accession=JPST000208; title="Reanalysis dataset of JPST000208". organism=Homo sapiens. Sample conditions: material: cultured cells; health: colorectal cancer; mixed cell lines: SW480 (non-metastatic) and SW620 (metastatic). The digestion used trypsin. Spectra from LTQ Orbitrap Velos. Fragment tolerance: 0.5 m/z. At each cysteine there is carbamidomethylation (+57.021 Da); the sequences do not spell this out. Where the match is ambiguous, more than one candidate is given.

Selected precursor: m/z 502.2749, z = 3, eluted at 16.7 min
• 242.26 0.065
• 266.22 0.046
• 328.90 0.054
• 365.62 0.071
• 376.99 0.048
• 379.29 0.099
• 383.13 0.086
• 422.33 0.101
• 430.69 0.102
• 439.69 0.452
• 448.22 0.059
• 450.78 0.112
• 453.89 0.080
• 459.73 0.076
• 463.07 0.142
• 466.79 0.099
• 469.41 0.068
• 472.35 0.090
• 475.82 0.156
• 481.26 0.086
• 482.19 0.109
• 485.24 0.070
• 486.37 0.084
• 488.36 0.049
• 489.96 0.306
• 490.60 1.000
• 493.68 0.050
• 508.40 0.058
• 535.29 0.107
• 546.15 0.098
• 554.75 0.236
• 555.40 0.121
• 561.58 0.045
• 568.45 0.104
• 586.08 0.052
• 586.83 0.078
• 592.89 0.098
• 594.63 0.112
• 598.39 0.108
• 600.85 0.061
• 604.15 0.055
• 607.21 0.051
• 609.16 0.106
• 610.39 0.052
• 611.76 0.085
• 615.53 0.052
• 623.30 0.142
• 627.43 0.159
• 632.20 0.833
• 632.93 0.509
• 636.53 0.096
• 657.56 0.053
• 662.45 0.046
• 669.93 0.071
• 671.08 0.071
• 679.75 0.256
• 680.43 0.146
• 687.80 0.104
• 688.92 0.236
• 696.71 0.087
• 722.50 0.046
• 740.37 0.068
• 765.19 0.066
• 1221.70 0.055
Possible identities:
1. IKHQEELTELHK (prob. 99%)
Modified residues: none; Elemental formula: C66H109N19O21; Precursor mass error: -1.1 ppm; Explained intensity: 48%; Backbone bonds with an ion: 9 of 11; Protein: Autophagy-related protein 16-1 (ATG16L1, Q676U5); Residues: 90-101; Species: Homo sapiens; Observed mass: 1503.803 Da; Residues the ladder does not order: Q4-E5, E9-L10
What each peak is:
• 242.26 0.065 = b2
• 266.22 0.046 = y2-H2O
• 328.90 0.054 = unassigned
• 365.62 0.071 = unassigned
• 376.99 0.048 = unassigned
• 379.29 0.099 = b3
• 383.13 0.086 = b6^2
• 422.33 0.101 = unassigned
• 430.69 0.102 = b7-H2O^2
• 439.69 0.452 = b7^2
• 448.22 0.059 = unassigned
• 450.78 0.112 = unassigned
• 453.89 0.080 = unassigned
• 459.73 0.076 = unassigned
• 463.07 0.142 = unassigned
• 466.79 0.099 = unassigned
• 469.41 0.068 = unassigned
• 472.35 0.090 = unassigned
• 475.82 0.156 = unassigned
• 481.26 0.086 = b8-H2O^2
• 482.19 0.109 = unassigned
• 485.24 0.070 = unassigned
• 486.37 0.084 = unassigned
• 488.36 0.049 = unassigned
• 489.96 0.306 = unassigned
• 490.60 1.000 = b8^2
• 493.68 0.050 = unassigned
• 508.40 0.058 = y4-H2O
• 535.29 0.107 = unassigned
• 546.15 0.098 = unassigned
• 554.75 0.236 = b9^2 or y9-H2O^2
• 555.40 0.121 = unassigned
• 561.58 0.045 = unassigned
• 568.45 0.104 = unassigned
• 586.08 0.052 = unassigned
• 586.83 0.078 = unassigned
• 592.89 0.098 = unassigned
• 594.63 0.112 = unassigned
• 598.39 0.108 = unassigned
• 600.85 0.061 = unassigned
• 604.15 0.055 = unassigned
• 607.21 0.051 = unassigned
• 609.16 0.106 = unassigned
• 610.39 0.052 = unassigned
• 611.76 0.085 = b10^2
• 615.53 0.052 = unassigned
• 623.30 0.142 = y10-H2O^2
• 627.43 0.159 = y5
• 632.20 0.833 = y10^2
• 632.93 0.509 = unassigned
• 636.53 0.096 = b5
• 657.56 0.053 = unassigned
• 662.45 0.046 = unassigned
• 669.93 0.071 = unassigned
• 671.08 0.071 = unassigned
• 679.75 0.256 = b11^2
• 680.43 0.146 = unassigned
• 687.80 0.104 = unassigned
• 688.92 0.236 = unassigned
• 696.71 0.087 = y11^2
• 722.50 0.046 = y6-H2O
• 740.37 0.068 = y6
• 765.19 0.066 = unassigned
• 1221.70 0.055 = b10